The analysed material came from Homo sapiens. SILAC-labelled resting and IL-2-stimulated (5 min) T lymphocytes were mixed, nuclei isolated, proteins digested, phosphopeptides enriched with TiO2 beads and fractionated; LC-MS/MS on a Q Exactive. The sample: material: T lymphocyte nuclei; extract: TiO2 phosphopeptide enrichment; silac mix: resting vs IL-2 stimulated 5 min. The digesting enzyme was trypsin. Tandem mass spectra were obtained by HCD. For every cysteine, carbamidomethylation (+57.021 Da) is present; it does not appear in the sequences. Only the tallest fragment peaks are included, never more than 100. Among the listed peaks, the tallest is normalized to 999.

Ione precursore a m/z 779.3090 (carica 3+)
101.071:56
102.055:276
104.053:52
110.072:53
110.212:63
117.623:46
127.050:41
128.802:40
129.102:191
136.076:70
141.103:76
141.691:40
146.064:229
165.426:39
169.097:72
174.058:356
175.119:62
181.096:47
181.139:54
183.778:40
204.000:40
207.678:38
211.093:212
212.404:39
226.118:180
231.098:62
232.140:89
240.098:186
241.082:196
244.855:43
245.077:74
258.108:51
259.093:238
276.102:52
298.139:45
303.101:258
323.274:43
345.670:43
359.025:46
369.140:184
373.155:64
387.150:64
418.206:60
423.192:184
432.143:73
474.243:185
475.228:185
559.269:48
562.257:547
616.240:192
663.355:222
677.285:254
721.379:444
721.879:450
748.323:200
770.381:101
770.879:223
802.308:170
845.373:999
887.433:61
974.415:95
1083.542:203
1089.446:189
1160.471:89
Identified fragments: 101.071 (Q immonium) | 102.055 (E immonium) | 104.053 (M immonium) | 175.119 (y(1)) | 181.096 (y(3)++) | 232.140 (y(2)) | 298.139 (EPA internal) | 369.140 (EEQ-H2O internal) | 387.150 (EEQ internal) | 418.206 (y(4)) | 423.192 (y(9)++) | 475.228 (y(5)) | 562.257 (y(6)) | 677.285 (y(7)) | 748.323 (y(8)) | 802.308 (b(6)) | 845.373 (y(9)) | 974.415 (y(10)) | 1089.446 (y(11)) | 1160.471 (y(12))
Top hit: (carb)-M(ox)EEQPQMQDADEPADSGGEGR (confidence 0.85); or (carb)-MEEQPQM(ox)QDADEPADSGGEGR (confidence 0.10)
The doubt is over which residue is modified.
PTMs: carbamylation on the N-terminus and oxidation on M1
Elemental formula: C89H138N28O42S2
Error: +3.7 ppm
Share of listed intensity explained: 41%
Backbone bonds with an ion: 13 of 20
Protein match: Centromere protein H (CENPH, Q9H3R5)
Precursor neutral mass: 2334.905 Da
Stretches of unproven order: M1-Q6, M7-D9